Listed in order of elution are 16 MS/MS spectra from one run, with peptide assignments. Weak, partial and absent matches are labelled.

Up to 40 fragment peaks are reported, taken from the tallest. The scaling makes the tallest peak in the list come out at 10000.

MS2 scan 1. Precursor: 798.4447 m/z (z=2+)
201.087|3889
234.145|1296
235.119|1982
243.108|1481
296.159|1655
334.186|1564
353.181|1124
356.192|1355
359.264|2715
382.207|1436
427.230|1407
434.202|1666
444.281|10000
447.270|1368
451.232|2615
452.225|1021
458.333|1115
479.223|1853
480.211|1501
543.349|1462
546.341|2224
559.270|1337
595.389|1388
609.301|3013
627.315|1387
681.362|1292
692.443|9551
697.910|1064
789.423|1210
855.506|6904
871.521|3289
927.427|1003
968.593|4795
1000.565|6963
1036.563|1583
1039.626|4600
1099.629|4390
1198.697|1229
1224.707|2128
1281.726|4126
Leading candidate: EALGGQALYPHVLVK picked at isotope +1 [0.90]
Marked peaks:
201.087|3889 b2
234.145|1296 n/a
235.119|1982 int(PH)
243.108|1481 int(GGQ)
296.159|1655 b3-H2O
334.186|1564 int(PHV)
353.181|1124 b4-H2O
356.192|1355 int(LGGQ)
359.264|2715 y3
382.207|1436 n/a
427.230|1407 n/a
434.202|1666 n/a
444.281|10000 n/a
447.270|1368 int(PHVL)
451.232|2615 n/a
452.225|1021 n/a
458.333|1115 y4
479.223|1853 n/a
480.211|1501 n/a
543.349|1462 n/a
546.341|2224 int(PHVLV)
559.270|1337 n/a
595.389|1388 y5
609.301|3013 b7-H2O
627.315|1387 n/a
681.362|1292 n/a
692.443|9551 y6
697.910|1064 y13 2+
789.423|1210 n/a
855.506|6904 y7
871.521|3289 n/a
927.427|1003 n/a
968.593|4795 y8
1000.565|6963 n/a
1036.563|1583 n/a
1039.626|4600 y9
1099.629|4390 n/a
1198.697|1229 n/a
1224.707|2128 y11
1281.726|4126 y12

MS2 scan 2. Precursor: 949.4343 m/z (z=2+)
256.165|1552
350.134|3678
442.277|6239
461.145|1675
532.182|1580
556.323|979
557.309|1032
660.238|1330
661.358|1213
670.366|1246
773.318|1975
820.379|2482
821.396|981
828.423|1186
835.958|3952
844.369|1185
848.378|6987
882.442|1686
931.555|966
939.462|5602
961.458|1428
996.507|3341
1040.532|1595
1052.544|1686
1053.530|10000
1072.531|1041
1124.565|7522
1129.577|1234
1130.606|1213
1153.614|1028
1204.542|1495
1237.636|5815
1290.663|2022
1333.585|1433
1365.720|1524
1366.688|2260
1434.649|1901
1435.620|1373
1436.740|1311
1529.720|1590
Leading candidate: DC[Carbamidomethyl]GGAAQLAGPAAEADPLGR picked at isotope +1 [0.90]
Marked peaks:
256.165|1552 n/a
350.134|3678 n/a
442.277|6239 y4
461.145|1675 b5
532.182|1580 b6
556.323|979 n/a
557.309|1032 y5
660.238|1330 b7
661.358|1213 n/a
670.366|1246 n/a
773.318|1975 b8
820.379|2482 n/a
821.396|981 n/a
828.423|1186 y8
835.958|3952 n/a
844.369|1185 b9
848.378|6987 n/a
882.442|1686 y9-NH3
931.555|966 n/a
939.462|5602 n/a
961.458|1428 n/a
996.507|3341 y10
1040.532|1595 n/a
1052.544|1686 n/a
1053.530|10000 y11
1072.531|1041 n/a
1124.565|7522 y12
1129.577|1234 n/a
1130.606|1213 n/a
1153.614|1028 n/a
1204.542|1495 n/a
1237.636|5815 y13
1290.663|2022 n/a
1333.585|1433 n/a
1365.720|1524 y14
1366.688|2260 n/a
1434.649|1901 n/a
1435.620|1373 n/a
1436.740|1311 y15
1529.720|1590 n/a

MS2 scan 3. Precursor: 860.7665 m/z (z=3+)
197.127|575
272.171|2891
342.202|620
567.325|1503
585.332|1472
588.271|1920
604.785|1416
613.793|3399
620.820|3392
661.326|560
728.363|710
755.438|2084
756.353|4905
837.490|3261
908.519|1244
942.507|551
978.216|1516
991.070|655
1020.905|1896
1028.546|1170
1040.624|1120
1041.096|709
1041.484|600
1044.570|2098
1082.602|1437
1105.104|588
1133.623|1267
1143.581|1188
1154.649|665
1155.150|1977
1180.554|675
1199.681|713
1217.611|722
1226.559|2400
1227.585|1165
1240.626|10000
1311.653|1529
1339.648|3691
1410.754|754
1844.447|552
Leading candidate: RESNTPAPSTQGLPDSWGIIAEPR picked at isotope +1 [0.90]
Marked peaks:
197.127|575 n/a
272.171|2891 y2
342.202|620 n/a
567.325|1503 y5-H2O
585.332|1472 y5
588.271|1920 b5
604.785|1416 b12-H2O 2+
613.793|3399 b12 2+
620.820|3392 y11 2+
661.326|560 b13-H2O 2+
728.363|710 a7
755.438|2084 y7
756.353|4905 b7
837.490|3261 n/a
908.519|1244 n/a
942.507|551 n/a
978.216|1516 n/a
991.070|655 n/a
1020.905|1896 n/a
1028.546|1170 y9
1040.624|1120 n/a
1041.096|709 n/a
1041.484|600 b10
1044.570|2098 n/a
1082.602|1437 n/a
1105.104|588 n/a
1133.623|1267 n/a
1143.581|1188 y10
1154.649|665 n/a
1155.150|1977 n/a
1180.554|675 n/a
1199.681|713 n/a
1217.611|722 n/a
1226.559|2400 b12
1227.585|1165 n/a
1240.626|10000 y11
1311.653|1529 a13
1339.648|3691 b13
1410.754|754 y13
1844.447|552 n/a

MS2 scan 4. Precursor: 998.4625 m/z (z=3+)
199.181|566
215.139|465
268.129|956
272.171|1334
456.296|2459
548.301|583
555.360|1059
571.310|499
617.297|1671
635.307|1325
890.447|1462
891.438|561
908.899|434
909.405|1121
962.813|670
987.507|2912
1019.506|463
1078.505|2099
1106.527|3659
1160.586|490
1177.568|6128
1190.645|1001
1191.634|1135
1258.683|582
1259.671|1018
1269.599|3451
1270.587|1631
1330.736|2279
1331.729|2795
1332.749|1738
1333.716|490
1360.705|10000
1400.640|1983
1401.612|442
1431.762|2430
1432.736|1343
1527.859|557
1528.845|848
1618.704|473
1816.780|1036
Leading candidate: KLAEGSAYEEVPTSMMYSENDISNSIK [0.90]
Marked peaks:
199.181|566 n/a
215.139|465 n/a
268.129|956 n/a
272.171|1334 n/a
456.296|2459 n/a
548.301|583 y5
555.360|1059 n/a
571.310|499 n/a
617.297|1671 n/a
635.307|1325 y11 2+
890.447|1462 y8
891.438|561 n/a
908.899|434 y16 2+
909.405|1121 n/a
962.813|670 n/a
987.507|2912 n/a
1019.506|463 y9
1078.505|2099 b10
1106.527|3659 y10
1160.586|490 n/a
1177.568|6128 b11
1190.645|1001 n/a
1191.634|1135 n/a
1258.683|582 n/a
1259.671|1018 n/a
1269.599|3451 y11
1270.587|1631 n/a
1330.736|2279 n/a
1331.729|2795 n/a
1332.749|1738 n/a
1333.716|490 n/a
1360.705|10000 n/a
1400.640|1983 y12
1401.612|442 n/a
1431.762|2430 n/a
1432.736|1343 n/a
1527.859|557 n/a
1528.845|848 n/a
1618.704|473 y14
1816.780|1036 y16

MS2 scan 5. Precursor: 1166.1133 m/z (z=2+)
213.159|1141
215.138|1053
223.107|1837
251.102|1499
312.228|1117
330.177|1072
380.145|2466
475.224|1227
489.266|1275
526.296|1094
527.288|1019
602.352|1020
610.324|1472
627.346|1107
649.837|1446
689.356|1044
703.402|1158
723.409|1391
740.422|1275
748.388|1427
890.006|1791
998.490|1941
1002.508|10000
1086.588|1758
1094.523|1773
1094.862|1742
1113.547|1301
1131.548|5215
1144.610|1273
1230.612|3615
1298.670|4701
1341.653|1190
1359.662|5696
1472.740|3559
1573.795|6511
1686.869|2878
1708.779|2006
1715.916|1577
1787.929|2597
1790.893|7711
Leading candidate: TLTGK[Carbamyl]TITLEVEPSDTIENVK [0.60]; else [Carbamyl]-TLTGKTITLEVEPSDTIENVK [0.35]
Marked peaks (best match):
213.159|1141 n/a
215.138|1053 b2
223.107|1837 n/a
251.102|1499 n/a
312.228|1117 n/a
330.177|1072 int(TGK[Carbamyl])
380.145|2466 n/a
475.224|1227 n/a
489.266|1275 y4
526.296|1094 b5-H2O
527.288|1019 b5-NH3
602.352|1020 y5
610.324|1472 n/a
627.346|1107 b6-H2O
649.837|1446 n/a
689.356|1044 n/a
703.402|1158 y6
723.409|1391 n/a
740.422|1275 b7-H2O
748.388|1427 n/a
890.006|1791 n/a
998.490|1941 n/a
1002.508|10000 y9
1086.588|1758 n/a
1094.523|1773 n/a
1094.862|1742 n/a
1113.547|1301 y10-H2O
1131.548|5215 y10
1144.610|1273 n/a
1230.612|3615 y11
1298.670|4701 n/a
1341.653|1190 y12-H2O
1359.662|5696 y12
1472.740|3559 y13
1573.795|6511 y14
1686.869|2878 y15
1708.779|2006 n/a
1715.916|1577 n/a
1787.929|2597 y16
1790.893|7711 n/a

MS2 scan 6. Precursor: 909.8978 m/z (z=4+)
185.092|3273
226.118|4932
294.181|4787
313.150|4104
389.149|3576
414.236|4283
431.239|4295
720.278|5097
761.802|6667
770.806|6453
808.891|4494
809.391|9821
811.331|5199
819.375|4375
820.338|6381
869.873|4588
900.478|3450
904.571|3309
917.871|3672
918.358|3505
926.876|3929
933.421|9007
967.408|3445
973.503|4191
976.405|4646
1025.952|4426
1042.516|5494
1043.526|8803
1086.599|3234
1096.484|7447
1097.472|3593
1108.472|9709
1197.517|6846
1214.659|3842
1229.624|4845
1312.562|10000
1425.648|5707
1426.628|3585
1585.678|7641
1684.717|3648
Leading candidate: SPQPPVEEEDEHFDDTVVC[Carbamidomethyl]LDTYNC[Carbamidomethyl]DLHFK picked at isotope +1 [0.90]
Marked peaks:
185.092|3273 b2
226.118|4932 int(PQ)
294.181|4787 y2
313.150|4104 b3
389.149|3576 int(C[Carbamidomethyl]LD)
414.236|4283 n/a
431.239|4295 y3
720.278|5097 n/a
761.802|6667 n/a
770.806|6453 n/a
808.891|4494 n/a
809.391|9821 n/a
811.331|5199 n/a
819.375|4375 y6
820.338|6381 n/a
869.873|4588 n/a
900.478|3450 n/a
904.571|3309 n/a
917.871|3672 b16-H2O 2+
918.358|3505 b16-NH3 2+
926.876|3929 b16 2+
933.421|9007 y7
967.408|3445 b17-H2O 2+
973.503|4191 n/a
976.405|4646 b17 2+
1025.952|4426 b18 2+
1042.516|5494 n/a
1043.526|8803 n/a
1086.599|3234 n/a
1096.484|7447 y8
1097.472|3593 n/a
1108.472|9709 b10
1197.517|6846 y9
1214.659|3842 n/a
1229.624|4845 n/a
1312.562|10000 y10
1425.648|5707 y11
1426.628|3585 n/a
1585.678|7641 y12
1684.717|3648 y13

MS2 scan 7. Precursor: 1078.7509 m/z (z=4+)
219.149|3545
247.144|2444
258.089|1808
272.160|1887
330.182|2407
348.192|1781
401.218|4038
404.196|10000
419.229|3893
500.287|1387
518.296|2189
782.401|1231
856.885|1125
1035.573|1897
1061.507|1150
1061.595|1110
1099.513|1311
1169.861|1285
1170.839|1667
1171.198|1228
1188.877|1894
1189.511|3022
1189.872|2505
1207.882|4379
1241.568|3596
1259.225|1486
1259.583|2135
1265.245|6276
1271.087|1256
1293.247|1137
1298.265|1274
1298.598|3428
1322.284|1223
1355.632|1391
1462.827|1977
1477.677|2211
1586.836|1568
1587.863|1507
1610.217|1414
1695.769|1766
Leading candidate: FVTAVATGGPDNQVHFEGYQVSNQC[Carbamidomethyl]MALVRDEC[Carbamidomethyl]LLPC[Carbamidomethyl]K picked at isotope +1 [0.35]; else FVTAVATGGPDN[Deamidated]QVHFEGYQVSNQC[Carbamidomethyl]MALVRDEC[Carbamidomethyl]LLPC[Carbamidomethyl]K [0.30]; else FVTAVATGGPDNQ[Deamidated]VHFEGYQVSNQC[Carbamidomethyl]MALVRDEC[Carbamidomethyl]LLPC[Carbamidomethyl]K [0.20]
Marked peaks (best match):
219.149|3545 a2
247.144|2444 b2
258.089|1808 int(PC[Carbamidomethyl])
272.160|1887 int(VTA)
330.182|2407 b3-H2O
348.192|1781 b3
401.218|4038 b4-H2O
404.196|10000 y3
419.229|3893 b4
500.287|1387 b5-H2O
518.296|2189 b5
782.401|1231 n/a
856.885|1125 n/a
1035.573|1897 n/a
1061.507|1150 n/a
1061.595|1110 n/a
1099.513|1311 n/a
1169.861|1285 y29 3+
1170.839|1667 n/a
1171.198|1228 n/a
1188.877|1894 y30 3+
1189.511|3022 n/a
1189.872|2505 n/a
1207.882|4379 y31 3+
1241.568|3596 y32 3+
1259.225|1486 n/a
1259.583|2135 n/a
1265.245|6276 y33 3+
1271.087|1256 y21 2+
1293.247|1137 n/a
1298.265|1274 y34 3+
1298.598|3428 y34 3+ M+1
1322.284|1223 n/a
1355.632|1391 y36 3+
1462.827|1977 n/a
1477.677|2211 y24 2+
1586.836|1568 n/a
1587.863|1507 n/a
1610.217|1414 n/a
1695.769|1766 n/a

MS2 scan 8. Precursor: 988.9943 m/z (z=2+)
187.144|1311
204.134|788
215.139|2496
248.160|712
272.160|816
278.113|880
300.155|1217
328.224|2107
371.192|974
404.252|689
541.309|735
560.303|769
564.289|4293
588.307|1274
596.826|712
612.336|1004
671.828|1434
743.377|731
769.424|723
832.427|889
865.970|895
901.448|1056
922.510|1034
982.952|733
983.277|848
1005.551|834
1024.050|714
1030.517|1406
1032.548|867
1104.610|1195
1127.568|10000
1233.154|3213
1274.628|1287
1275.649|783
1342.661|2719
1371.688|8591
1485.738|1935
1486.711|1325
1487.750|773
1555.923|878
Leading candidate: TLLYN[Deamidated]PFPPTNESDVIR [0.50]; else TLLYNPFPPTNESDVIR picked at isotope +1 [0.45]
Marked peaks (best match):
187.144|1311 a2
204.134|788 n/a
215.139|2496 b2
248.160|712 n/a
272.160|816 n/a
278.113|880 n/a
300.155|1217 n/a
328.224|2107 b3
371.192|974 n/a
404.252|689 n/a
541.309|735 n/a
560.303|769 n/a
564.289|4293 y10 2+
588.307|1274 b5-H2O
596.826|712 n/a
612.336|1004 n/a
671.828|1434 n/a
743.377|731 n/a
769.424|723 n/a
832.427|889 n/a
865.970|895 n/a
901.448|1056 n/a
922.510|1034 n/a
982.952|733 n/a
983.277|848 n/a
1005.551|834 n/a
1024.050|714 n/a
1030.517|1406 y9
1032.548|867 n/a
1104.610|1195 n/a
1127.568|10000 y10
1233.154|3213 n/a
1274.628|1287 y11
1275.649|783 n/a
1342.661|2719 n/a
1371.688|8591 y12
1485.738|1935 n/a
1486.711|1325 y13
1487.750|773 n/a
1555.923|878 n/a

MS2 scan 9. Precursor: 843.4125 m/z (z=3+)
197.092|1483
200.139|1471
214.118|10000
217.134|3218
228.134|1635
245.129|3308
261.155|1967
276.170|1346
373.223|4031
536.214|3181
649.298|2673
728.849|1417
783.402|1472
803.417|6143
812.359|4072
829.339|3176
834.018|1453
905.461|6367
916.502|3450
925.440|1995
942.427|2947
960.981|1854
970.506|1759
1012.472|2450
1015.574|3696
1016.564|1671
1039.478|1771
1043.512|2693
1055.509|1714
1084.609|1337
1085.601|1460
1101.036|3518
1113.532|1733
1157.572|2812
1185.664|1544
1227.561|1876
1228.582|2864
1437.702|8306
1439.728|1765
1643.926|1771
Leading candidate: VNIDFEPFKPINTSLYLC[Carbamidomethyl]DNK picked at isotope +1 [0.90]
Marked peaks:
197.092|1483 b2-NH3
200.139|1471 int(NI-CO)
214.118|10000 b2
217.134|3218 int(PF-CO)
228.134|1635 int(NI)
245.129|3308 int(PF)
261.155|1967 y2
276.170|1346 int(FK)
373.223|4031 int(PFK)
536.214|3181 y4
649.298|2673 y5
728.849|1417 n/a
783.402|1472 y13 2+
803.417|6143 n/a
812.359|4072 y6
829.339|3176 n/a
834.018|1453 n/a
905.461|6367 y15 2+
916.502|3450 n/a
925.440|1995 y7
942.427|2947 n/a
960.981|1854 y16-H2O 2+
970.506|1759 n/a
1012.472|2450 y8
1015.574|3696 n/a
1016.564|1671 n/a
1039.478|1771 n/a
1043.512|2693 y17 2+
1055.509|1714 n/a
1084.609|1337 n/a
1085.601|1460 n/a
1101.036|3518 y18 2+
1113.532|1733 y9
1157.572|2812 y19 2+
1185.664|1544 n/a
1227.561|1876 y10
1228.582|2864 n/a
1437.702|8306 y12
1439.728|1765 n/a
1643.926|1771 n/a

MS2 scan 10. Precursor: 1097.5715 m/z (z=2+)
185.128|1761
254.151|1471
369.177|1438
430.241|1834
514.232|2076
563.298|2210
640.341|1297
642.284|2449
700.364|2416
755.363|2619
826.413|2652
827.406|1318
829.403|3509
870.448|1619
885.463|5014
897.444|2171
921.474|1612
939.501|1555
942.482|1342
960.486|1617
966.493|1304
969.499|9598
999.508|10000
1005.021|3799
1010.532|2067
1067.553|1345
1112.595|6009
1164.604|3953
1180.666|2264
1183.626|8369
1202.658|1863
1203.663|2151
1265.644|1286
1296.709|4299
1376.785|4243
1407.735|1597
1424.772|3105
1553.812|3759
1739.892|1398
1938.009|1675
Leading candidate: ALAPTWEQLALGLEHSETVK picked at isotope +1 [0.90]
Marked peaks:
185.128|1761 b2
254.151|1471 n/a
369.177|1438 n/a
430.241|1834 n/a
514.232|2076 int(PTWE)
563.298|2210 y5
640.341|1297 b6
642.284|2449 int(PTWEQ)
700.364|2416 y6
755.363|2619 n/a
826.413|2652 n/a
827.406|1318 n/a
829.403|3509 y7
870.448|1619 y15 2+
885.463|5014 n/a
897.444|2171 b8
921.474|1612 n/a
939.501|1555 n/a
942.482|1342 y8
960.486|1617 y17-H2O 2+
966.493|1304 n/a
969.499|9598 y17 2+
999.508|10000 y9
1005.021|3799 y18 2+
1010.532|2067 b9
1067.553|1345 n/a
1112.595|6009 y10
1164.604|3953 n/a
1180.666|2264 n/a
1183.626|8369 y11
1202.658|1863 n/a
1203.663|2151 n/a
1265.644|1286 n/a
1296.709|4299 y12
1376.785|4243 n/a
1407.735|1597 y13-NH3
1424.772|3105 y13
1553.812|3759 y14
1739.892|1398 y15
1938.009|1675 y17

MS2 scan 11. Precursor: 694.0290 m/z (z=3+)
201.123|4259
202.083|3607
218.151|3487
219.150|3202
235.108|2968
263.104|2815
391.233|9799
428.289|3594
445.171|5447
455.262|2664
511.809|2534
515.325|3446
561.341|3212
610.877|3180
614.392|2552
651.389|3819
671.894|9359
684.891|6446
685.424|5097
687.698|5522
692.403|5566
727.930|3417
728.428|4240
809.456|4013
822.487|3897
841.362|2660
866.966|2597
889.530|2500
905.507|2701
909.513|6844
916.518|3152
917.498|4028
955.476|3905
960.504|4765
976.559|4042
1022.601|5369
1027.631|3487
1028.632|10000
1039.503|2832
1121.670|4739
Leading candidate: QAFDYAYVVLSHAVSPIAK picked at isotope +1 [0.65]; else Q[Deamidated]AFDYAYVVLSHAVSPIAK [0.25]
Marked peaks (best match):
201.123|4259 y2-NH3
202.083|3607 n/a
218.151|3487 y2
219.150|3202 n/a
235.108|2968 int(YA)
263.104|2815 int(FD)
391.233|9799 n/a
428.289|3594 y4
445.171|5447 b4-NH3
455.262|2664 y9 2+
511.809|2534 y10 2+
515.325|3446 y5
561.341|3212 y11 2+
610.877|3180 y12 2+
614.392|2552 y6
651.389|3819 n/a
671.894|9359 n/a
684.891|6446 n/a
685.424|5097 y7
687.698|5522 p-H2O 3+
692.403|5566 y13 2+
727.930|3417 y14 2+
728.428|4240 y14 2+ M+1
809.456|4013 y15 2+
822.487|3897 y8
841.362|2660 b7-H2O
866.966|2597 y16 2+
889.530|2500 n/a
905.507|2701 n/a
909.513|6844 y9
916.518|3152 n/a
917.498|4028 n/a
955.476|3905 n/a
960.504|4765 n/a
976.559|4042 n/a
1022.601|5369 y10
1027.631|3487 n/a
1028.632|10000 n/a
1039.503|2832 b9-H2O
1121.670|4739 y11

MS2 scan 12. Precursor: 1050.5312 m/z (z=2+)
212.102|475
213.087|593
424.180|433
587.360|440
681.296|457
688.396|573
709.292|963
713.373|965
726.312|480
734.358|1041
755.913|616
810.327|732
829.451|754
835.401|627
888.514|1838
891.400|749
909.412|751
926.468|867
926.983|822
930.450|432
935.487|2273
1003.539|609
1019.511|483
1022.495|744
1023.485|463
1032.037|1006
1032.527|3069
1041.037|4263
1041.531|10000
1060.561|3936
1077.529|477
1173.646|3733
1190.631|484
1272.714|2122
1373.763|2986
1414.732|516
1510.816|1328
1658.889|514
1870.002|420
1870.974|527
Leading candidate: QTPDFHTVIGDTVTGLLER picked at isotope +1 [0.85]; else Q[Deamidated]TPDFHTVIGDTVTGLLER [0.05]
Marked peaks (best match):
212.102|475 b2-H2O
213.087|593 b2-NH3
424.180|433 b4-H2O
587.360|440 n/a
681.296|457 n/a
688.396|573 y6
709.292|963 b6-NH3
713.373|965 n/a
726.312|480 b6
734.358|1041 n/a
755.913|616 y14 2+
810.327|732 n/a
829.451|754 y15 2+
835.401|627 n/a
888.514|1838 y8
891.400|749 n/a
909.412|751 b8-NH3
926.468|867 n/a
926.983|822 n/a
930.450|432 n/a
935.487|2273 y17 2+
1003.539|609 y9
1019.511|483 n/a
1022.495|744 b9-NH3
1023.485|463 n/a
1032.037|1006 n/a
1032.527|3069 n/a
1041.037|4263 p-H2O 2+
1041.531|10000 p-NH3 2+
1060.561|3936 y10
1077.529|477 n/a
1173.646|3733 y11
1190.631|484 n/a
1272.714|2122 y12
1373.763|2986 y13
1414.732|516 n/a
1510.816|1328 y14
1658.889|514 n/a
1870.002|420 n/a
1870.974|527 n/a

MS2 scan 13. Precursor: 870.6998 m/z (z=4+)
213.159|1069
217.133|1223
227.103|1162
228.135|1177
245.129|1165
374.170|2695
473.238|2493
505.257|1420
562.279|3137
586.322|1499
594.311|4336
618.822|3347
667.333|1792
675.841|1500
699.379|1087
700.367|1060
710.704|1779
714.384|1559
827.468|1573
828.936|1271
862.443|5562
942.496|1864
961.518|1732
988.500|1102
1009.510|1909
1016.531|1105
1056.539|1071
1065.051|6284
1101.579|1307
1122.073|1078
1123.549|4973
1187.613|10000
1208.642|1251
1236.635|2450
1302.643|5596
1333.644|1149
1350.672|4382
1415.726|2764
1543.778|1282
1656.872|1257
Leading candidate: LTRPGSSYFNLNPFEVLQIDPEVTDEEIKK picked at isotope +1 [0.90]
Marked peaks:
213.159|1069 int(VL)
217.133|1223 int(PF-CO)
227.103|1162 int(PE)
228.135|1177 int(NL)
245.129|1165 int(PF)
374.170|2695 int(PFE)
473.238|2493 int(PFEV)
505.257|1420 b9 2+
562.279|3137 b10 2+
586.322|1499 int(PFEVL)
594.311|4336 y10 2+
618.822|3347 b11 2+
667.333|1792 b12-NH3 2+
675.841|1500 b12 2+
699.379|1087 b7
700.367|1060 n/a
710.704|1779 n/a
714.384|1559 int(PFEVLQ)
827.468|1573 n/a
828.936|1271 y14 2+
862.443|5562 b8
942.496|1864 n/a
961.518|1732 y8
988.500|1102 n/a
1009.510|1909 b9
1016.531|1105 y17 2+
1056.539|1071 y18-NH3 2+
1065.051|6284 y18 2+
1101.579|1307 n/a
1122.073|1078 y19 2+
1123.549|4973 b10
1187.613|10000 y10
1208.642|1251 a11
1236.635|2450 b11
1302.643|5596 y11
1333.644|1149 b12-NH3
1350.672|4382 b12
1415.726|2764 y12
1543.778|1282 y13
1656.872|1257 y14

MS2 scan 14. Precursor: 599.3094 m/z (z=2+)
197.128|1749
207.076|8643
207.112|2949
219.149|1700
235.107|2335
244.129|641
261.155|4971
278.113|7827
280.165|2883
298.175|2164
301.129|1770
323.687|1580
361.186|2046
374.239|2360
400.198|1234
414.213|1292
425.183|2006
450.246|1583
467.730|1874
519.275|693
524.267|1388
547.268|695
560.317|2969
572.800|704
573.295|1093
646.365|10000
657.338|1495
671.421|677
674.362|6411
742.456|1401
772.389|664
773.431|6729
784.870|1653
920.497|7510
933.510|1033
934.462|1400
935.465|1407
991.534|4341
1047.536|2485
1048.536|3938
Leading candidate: [Carbamyl]-YAFVNWINK [0.99]
Marked peaks:
197.128|1749 n/a
207.076|8643 b1
207.112|2949 n/a
219.149|1700 n/a
235.107|2335 n/a
244.129|641 y2-NH3
261.155|4971 y2
278.113|7827 b2
280.165|2883 n/a
298.175|2164 n/a
301.129|1770 int(NW)
323.687|1580 n/a
361.186|2046 int(FVN)
374.239|2360 y3
400.198|1234 int(VNW)
414.213|1292 int(NWI)
425.183|2006 b3
450.246|1583 n/a
467.730|1874 n/a
519.275|693 n/a
524.267|1388 n/a
547.268|695 int(FVNW)
560.317|2969 y4
572.800|704 n/a
573.295|1093 n/a
646.365|10000 n/a
657.338|1495 y5-NH3
671.421|677 n/a
674.362|6411 y5
742.456|1401 n/a
772.389|664 n/a
773.431|6729 y6
784.870|1653 n/a
920.497|7510 y7
933.510|1033 n/a
934.462|1400 n/a
935.465|1407 n/a
991.534|4341 y8
1047.536|2485 n/a
1048.536|3938 n/a

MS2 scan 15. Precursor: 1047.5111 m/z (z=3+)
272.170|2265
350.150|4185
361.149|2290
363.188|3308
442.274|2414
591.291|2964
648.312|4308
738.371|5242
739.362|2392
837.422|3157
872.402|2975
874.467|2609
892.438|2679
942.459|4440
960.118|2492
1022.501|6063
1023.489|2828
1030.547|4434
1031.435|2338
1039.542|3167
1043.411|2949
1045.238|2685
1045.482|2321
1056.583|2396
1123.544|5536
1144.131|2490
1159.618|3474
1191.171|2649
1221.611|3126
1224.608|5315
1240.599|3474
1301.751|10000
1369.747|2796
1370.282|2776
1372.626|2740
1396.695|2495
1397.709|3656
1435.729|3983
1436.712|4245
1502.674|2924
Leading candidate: YWVNTLSSSSLLTNADYTTGQVFDLSEK picked at isotope +1 [0.70]; else YWVN[Deamidated]TLSSSSLLTNADYTTGQVFDLSEK [0.10]; else YWVNTLSSSSLLTN[Deamidated]ADYTTGQVFDLSEK [0.05]
Marked peaks (best match):
272.170|2265 n/a
350.150|4185 b2
361.149|2290 n/a
363.188|3308 y3
442.274|2414 n/a
591.291|2964 y5
648.312|4308 n/a
738.371|5242 y6
739.362|2392 n/a
837.422|3157 y7
872.402|2975 n/a
874.467|2609 n/a
892.438|2679 n/a
942.459|4440 y17-H2O 2+
960.118|2492 n/a
1022.501|6063 y9
1023.489|2828 n/a
1030.547|4434 n/a
1031.435|2338 n/a
1039.542|3167 n/a
1043.411|2949 n/a
1045.238|2685 n/a
1045.482|2321 n/a
1056.583|2396 n/a
1123.544|5536 y10
1144.131|2490 n/a
1159.618|3474 n/a
1191.171|2649 n/a
1221.611|3126 n/a
1224.608|5315 y11
1240.599|3474 n/a
1301.751|10000 n/a
1369.747|2796 n/a
1370.282|2776 n/a
1372.626|2740 n/a
1396.695|2495 n/a
1397.709|3656 n/a
1435.729|3983 b13-NH3
1436.712|4245 n/a
1502.674|2924 y13

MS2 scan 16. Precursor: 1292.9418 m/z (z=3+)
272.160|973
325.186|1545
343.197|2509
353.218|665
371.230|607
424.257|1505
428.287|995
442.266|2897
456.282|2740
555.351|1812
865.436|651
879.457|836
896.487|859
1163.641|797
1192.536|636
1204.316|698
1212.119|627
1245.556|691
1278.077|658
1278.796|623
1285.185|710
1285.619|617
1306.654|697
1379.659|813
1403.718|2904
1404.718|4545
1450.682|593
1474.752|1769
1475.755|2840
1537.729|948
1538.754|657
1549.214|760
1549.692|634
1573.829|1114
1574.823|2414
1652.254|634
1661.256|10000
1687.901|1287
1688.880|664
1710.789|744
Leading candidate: AISALVPQGGPVLC[Carbamidomethyl]RDEMEEWSASEANLFEEALEK picked at isotope +1 [0.60]
Marked peaks:
272.160|973 b3
325.186|1545 b4-H2O
343.197|2509 b4
353.218|665 n/a
371.230|607 y3-H2O
424.257|1505 n/a
428.287|995 a5
442.266|2897 y4-H2O
456.282|2740 b5
555.351|1812 b6
865.436|651 y7
879.457|836 n/a
896.487|859 n/a
1163.641|797 n/a
1192.536|636 n/a
1204.316|698 n/a
1212.119|627 n/a
1245.556|691 n/a
1278.077|658 n/a
1278.796|623 n/a
1285.185|710 n/a
1285.619|617 n/a
1306.654|697 n/a
1379.659|813 y12
1403.718|2904 n/a
1404.718|4545 n/a
1450.682|593 n/a
1474.752|1769 n/a
1475.755|2840 n/a
1537.729|948 y14
1538.754|657 n/a
1549.214|760 n/a
1549.692|634 n/a
1573.829|1114 n/a
1574.823|2414 n/a
1652.254|634 y29-H2O 2+
1661.256|10000 y29 2+
1687.901|1287 n/a
1688.880|664 n/a
1710.789|744 y30 2+

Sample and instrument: The sample analysed here came from Homo sapiens. Sample conditions: material: cell lysate tryptic digest; method: 1D RP UHPLC-MS/MS, 240 min gradient. Proteins were cut into peptides with trypsin. Fragment ions were generated by HCD.